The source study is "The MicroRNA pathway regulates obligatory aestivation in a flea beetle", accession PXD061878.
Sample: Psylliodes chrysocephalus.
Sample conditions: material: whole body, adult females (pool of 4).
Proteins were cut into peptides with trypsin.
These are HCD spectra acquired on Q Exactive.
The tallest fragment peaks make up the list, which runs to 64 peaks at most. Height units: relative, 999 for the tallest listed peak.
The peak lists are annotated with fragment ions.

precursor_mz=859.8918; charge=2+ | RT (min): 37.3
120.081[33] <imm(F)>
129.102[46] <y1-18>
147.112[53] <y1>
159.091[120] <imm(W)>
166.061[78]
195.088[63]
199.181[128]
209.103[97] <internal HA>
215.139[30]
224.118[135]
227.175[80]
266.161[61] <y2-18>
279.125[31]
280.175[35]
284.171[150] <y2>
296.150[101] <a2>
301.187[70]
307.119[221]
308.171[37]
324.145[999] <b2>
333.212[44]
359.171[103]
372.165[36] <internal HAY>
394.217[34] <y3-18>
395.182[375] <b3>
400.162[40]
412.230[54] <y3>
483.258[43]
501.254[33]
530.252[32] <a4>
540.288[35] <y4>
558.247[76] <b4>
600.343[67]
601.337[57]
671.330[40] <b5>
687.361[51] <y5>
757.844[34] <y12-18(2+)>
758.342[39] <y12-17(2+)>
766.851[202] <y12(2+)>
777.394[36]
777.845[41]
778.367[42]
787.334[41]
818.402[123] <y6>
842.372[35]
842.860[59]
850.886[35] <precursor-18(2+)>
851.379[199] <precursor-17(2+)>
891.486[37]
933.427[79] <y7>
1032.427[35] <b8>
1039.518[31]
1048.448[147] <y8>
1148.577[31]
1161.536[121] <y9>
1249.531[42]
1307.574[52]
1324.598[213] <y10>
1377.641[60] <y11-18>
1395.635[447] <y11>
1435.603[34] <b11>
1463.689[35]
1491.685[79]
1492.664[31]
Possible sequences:
  WHAYIDDMFQQHK: 0.99
Elemental formula: C79H107N21O21S; Monoisotopic mass: 1717.7671 Da; Mass error: +1.1 ppm; Explained intensity: 69%; Source protein: Tyrosinase copper-binding domain-containing protein (PSYICH_LOCUS2862, A0A9P0CNQ5); Residues: 404-416; Taxon: Psylliodes chrysocephalus; Observed mass: 1717.769 Da; Stretches of unproven order: none